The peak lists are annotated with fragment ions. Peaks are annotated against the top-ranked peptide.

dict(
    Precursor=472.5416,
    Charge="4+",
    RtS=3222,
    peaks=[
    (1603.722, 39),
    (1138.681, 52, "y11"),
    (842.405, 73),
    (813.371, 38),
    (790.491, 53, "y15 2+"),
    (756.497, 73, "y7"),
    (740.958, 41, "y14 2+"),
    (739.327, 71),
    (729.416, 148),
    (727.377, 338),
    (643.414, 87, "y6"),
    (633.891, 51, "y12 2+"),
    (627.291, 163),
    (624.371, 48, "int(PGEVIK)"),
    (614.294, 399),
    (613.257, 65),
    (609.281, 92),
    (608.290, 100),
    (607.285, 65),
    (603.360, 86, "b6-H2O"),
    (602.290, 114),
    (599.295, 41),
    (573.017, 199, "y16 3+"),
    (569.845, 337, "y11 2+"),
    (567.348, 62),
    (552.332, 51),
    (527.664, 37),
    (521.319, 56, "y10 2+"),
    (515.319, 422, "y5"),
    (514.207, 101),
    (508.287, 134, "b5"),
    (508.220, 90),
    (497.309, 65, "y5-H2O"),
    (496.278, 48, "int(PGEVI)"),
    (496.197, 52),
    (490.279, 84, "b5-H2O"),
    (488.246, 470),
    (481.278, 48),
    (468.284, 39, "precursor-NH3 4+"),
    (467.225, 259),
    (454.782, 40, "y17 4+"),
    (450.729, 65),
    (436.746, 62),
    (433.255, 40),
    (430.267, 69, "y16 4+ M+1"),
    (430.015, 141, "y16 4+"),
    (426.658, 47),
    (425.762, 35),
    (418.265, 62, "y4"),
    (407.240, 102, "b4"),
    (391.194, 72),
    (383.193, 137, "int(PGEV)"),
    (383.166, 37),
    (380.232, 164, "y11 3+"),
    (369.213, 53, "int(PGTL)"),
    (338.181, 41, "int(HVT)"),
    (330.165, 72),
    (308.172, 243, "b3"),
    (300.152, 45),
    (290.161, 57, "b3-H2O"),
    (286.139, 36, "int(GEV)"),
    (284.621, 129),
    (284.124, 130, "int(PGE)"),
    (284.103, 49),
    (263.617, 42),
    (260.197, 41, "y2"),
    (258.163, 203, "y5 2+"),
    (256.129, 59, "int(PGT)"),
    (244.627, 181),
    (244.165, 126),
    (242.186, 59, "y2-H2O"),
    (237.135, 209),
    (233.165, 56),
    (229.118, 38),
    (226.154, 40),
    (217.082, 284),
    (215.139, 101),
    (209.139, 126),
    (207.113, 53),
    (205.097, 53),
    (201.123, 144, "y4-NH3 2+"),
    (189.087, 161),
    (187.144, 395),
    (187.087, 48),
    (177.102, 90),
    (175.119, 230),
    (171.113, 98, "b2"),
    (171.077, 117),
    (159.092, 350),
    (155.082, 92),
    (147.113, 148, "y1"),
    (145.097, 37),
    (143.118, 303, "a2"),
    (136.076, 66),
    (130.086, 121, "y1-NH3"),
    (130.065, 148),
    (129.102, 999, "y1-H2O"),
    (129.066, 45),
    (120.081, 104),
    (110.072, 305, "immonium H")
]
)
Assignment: AVHVTIKPGEVIKPGTLK
P(correct): 99%
Modified residues: none
Chemical formula: C87H151N23O23
Explained intensity: 45%
Taxon: Phaffia rhodozyma
Neutral mass: 1886.137 Da
Probably co-isolated: TDLFYER (2+, m/z 472.23): y1 175.119, b2 217.082, b3 330.165, y3 467.225, y4 614.294, y5 727.377, y6 842.405

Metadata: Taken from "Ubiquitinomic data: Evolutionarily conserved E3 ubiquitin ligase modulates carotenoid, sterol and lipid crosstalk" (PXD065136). Organism(s): Phaffia rhodozyma. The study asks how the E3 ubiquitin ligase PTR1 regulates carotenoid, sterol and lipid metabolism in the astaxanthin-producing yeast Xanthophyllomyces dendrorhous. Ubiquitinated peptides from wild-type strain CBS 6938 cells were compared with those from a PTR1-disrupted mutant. Recorded for this sample: strain: CBS 6938; material: cells; time: 12 h culture; extract: K-ε-GG ubiquitin remnant peptide enrichment. The peptides come from proteins digested with trypsin. Instrument: Q Exactive HF-X; fragmentation: HCD.